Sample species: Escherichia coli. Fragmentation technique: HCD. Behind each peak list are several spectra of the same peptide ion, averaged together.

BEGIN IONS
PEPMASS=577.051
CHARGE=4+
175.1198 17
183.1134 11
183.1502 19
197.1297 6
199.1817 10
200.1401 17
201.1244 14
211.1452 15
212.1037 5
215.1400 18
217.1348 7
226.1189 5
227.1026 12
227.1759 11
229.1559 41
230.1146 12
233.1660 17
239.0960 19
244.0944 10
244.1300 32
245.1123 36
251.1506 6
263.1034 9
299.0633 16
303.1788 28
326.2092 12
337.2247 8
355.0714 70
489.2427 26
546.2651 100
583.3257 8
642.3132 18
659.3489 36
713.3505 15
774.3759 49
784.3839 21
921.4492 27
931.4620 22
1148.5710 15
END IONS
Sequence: LGGEVADAAFIINLFDLGGEQR, probability 99%
PTMs: none | Elemental formula: C103H161N27O33 | Protein: Adenine phosphoribosyltransferase (apt, P69503) | Position in protein: 145-166 | Residues whose order the peaks leave open: L1-D7, N13-L14, G19-E20
Ions assigned:
mz,ion
175.1198,y1
199.1817,internal II-CO
200.1401,a3
227.1759,internal II
244.0944,internal GGE
263.1034,internal FD
303.1788,y2
489.2427,y4
546.2651,y5
642.3132,b7
659.3489,y6
713.3505,b8
774.3759,y7
784.3839,b9
921.4492,y8
931.4620,b10
1148.5710,y10